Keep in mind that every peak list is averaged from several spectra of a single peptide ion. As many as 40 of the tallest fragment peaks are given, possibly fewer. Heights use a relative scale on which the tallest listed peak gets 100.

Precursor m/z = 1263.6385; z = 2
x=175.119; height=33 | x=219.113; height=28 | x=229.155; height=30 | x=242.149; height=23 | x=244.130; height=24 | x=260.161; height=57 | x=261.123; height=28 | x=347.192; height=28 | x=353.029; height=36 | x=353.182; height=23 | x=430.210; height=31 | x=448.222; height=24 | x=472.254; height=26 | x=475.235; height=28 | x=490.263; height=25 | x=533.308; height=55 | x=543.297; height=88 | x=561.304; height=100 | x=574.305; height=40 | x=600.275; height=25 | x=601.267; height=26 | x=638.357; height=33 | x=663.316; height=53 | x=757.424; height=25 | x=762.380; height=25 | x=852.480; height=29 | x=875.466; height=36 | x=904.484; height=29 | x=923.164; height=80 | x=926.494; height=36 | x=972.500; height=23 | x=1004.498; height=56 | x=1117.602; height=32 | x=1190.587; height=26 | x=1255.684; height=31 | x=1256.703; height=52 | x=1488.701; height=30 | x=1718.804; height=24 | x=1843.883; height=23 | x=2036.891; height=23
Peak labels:
| m/z | ion |
|---|---|
| 260.161 | y2 |
| 347.192 | y3 |
| 219.113 | b2 |
| 448.222 | b5 |
| 561.304 | b6 |
| 757.424 | b8 |
| 904.484 | b9 |
| 242.149 | y2-H2O |
| 430.210 | b5-H2O |
| 543.297 | b6-H2O |
| 533.308 | a6 |
| 475.235 | internal-PVFM |
| 574.305 | internal-PVFMV |
Shortlist:
1) AFATGLPVFMVNTNTWQTSLSLQ: 90%
Monoisotopic mass: 2525.2624 Da | Explained intensity: 38% | Bond coverage: 7 of 22 | Protein match: Phosphate acetyltransferase (pta, P0A9M8) | Protein positions: 322-344 | Taxon: Escherichia coli | Order taken from the database: A1-F2, A3-G5, P7-V8, M10-L20, L22-Q23

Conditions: The specimen is from Escherichia coli. Precursor fragmentation: HCD.